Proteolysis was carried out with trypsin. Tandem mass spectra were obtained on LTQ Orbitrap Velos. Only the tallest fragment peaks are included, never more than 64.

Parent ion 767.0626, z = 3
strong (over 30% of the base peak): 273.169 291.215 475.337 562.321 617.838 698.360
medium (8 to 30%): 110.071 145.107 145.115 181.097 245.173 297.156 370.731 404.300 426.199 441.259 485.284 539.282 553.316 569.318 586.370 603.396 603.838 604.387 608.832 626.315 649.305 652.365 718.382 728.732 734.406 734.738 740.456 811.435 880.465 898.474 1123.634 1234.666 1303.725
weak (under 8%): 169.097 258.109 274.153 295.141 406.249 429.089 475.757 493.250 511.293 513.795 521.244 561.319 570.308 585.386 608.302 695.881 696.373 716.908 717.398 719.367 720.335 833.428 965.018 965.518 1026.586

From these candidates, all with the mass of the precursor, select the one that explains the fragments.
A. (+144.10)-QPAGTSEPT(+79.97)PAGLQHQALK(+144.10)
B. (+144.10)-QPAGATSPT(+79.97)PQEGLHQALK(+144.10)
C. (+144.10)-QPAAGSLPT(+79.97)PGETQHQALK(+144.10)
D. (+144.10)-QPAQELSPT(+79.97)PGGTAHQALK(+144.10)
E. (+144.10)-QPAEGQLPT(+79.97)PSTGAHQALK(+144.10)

D, sequence (+144.10)-QPAQELSPT(+79.97)PGGTAHQALK(+144.10).

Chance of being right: 0.98
Labelled peaks:
- 562.321: y10^2
- 273.169: b1
- 475.337: y3
- 291.215: y1
- 698.360: b5
- 740.456: y5
- 603.396: y4
- 145.107: whole tag
- 404.300: y2
- 734.738: p-H3PO4^3 13C
- 586.370: y4-NH3
- 297.156: int. PAQ
- 426.199: int. PAQE
- 569.318: b4
- 898.474: b7
- 245.173: a1
- 880.465: b7-H2O
- 1123.634: y10
- 603.838: y11-H3PO4^2
- 441.259: b3
- 370.731: y5^2
- 652.365: y12-H3PO4^2
- 734.406: p-H3PO4^3
- 626.315: int. PAQELS
- 553.316: y10-H2O^2
- 485.284: y8^2
- 1303.725: y12-H3PO4
- 539.282: int. PAQEL
- 110.071: imm. H
- 521.244: int. PGGTAH
- 585.386: y4-H2O
- 965.518: y18-H3PO4^2 13C
- 513.795: y9^2
- 695.881: y13-H3PO4^2
- 965.018: y18-H3PO4^2
- 169.097: int. PA
- 258.109: int. QE
- 696.373: y13-H3PO4^2 13C
- 406.249: y6^2
- 1026.586: y9